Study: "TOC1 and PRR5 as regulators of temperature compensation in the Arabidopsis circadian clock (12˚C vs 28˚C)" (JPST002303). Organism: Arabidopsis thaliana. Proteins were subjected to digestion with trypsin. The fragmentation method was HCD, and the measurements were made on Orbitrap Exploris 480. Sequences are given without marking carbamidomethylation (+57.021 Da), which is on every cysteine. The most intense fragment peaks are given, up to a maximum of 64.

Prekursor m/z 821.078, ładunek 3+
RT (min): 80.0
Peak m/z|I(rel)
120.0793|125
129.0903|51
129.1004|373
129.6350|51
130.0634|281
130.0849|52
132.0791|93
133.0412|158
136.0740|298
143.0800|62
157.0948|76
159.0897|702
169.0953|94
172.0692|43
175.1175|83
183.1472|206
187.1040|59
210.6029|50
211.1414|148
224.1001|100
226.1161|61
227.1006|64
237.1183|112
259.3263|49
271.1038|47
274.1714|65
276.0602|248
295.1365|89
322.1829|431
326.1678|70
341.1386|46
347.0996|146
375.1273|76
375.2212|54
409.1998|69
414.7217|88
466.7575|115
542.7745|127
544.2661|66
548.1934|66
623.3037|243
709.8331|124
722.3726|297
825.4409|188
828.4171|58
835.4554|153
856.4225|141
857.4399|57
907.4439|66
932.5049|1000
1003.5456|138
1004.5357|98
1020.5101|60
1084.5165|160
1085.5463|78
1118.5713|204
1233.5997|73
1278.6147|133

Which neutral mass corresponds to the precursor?
Result 2460.212 Da; calc: (m/z − 1.00728) × 3.

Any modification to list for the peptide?
Yes; oxidation on M6.

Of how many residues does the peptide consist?
It contains 23 residues.

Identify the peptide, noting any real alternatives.
AANGPM[Oxidation]KGILDVCDAPLVSVDFR [secure, 99%]

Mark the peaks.
175.1175: y(1)
322.1829: y(2)
623.3037: y(5)
722.3726: y(6)
835.4554: y(7)
932.5049: y(8)
466.7575: y(8)^2
1003.5456: y(9)
1118.5713: y(10)
143.0800: b(2)
856.4225: b(9)
542.7745: b(11)^2
347.0996: int(CDA)
375.1273: int(DVC)
120.0793: imm(F)
133.0412: imm(C(cam))

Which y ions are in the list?
y1, y2, y5, y6, y7, y8, y9 and y10.

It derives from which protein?
Glyceraldehyde-3-phosphate dehydrogenase GAPB, chloroplastic (GAPB, P25857), residues 348 to 370; the same sequence is also encoded elsewhere (other genes: 2).